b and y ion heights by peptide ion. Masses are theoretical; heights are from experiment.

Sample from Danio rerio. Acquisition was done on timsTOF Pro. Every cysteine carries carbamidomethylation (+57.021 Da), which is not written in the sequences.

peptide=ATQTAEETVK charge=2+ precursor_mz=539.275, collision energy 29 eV
246.181/9 = y2
347.229/22 = y3
402.198/10 = b4
473.235/21 = b5
476.271/17 = y4
602.278/10 = b6
605.314/67 = y5
676.351/85 = y6
731.321/8 = b7
777.399/100 = y7
905.457/30 = y8
1006.505/4 = y9

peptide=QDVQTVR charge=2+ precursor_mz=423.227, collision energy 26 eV
244.093/25 = b2
274.187/32 = y2
375.235/60 = y3
471.220/12 = b4
503.294/100 = y4
602.362/86 = y5
717.389/40 = y6

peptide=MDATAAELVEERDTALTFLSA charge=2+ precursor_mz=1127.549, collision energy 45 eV
419.159/55 = b4
437.239/94 = y4
490.197/57 = b5
538.287/80 = y5
561.234/53 = b6
690.276/69 = b7
803.360/100 = b8
1031.471/82 = b10
1094.584/80 = y10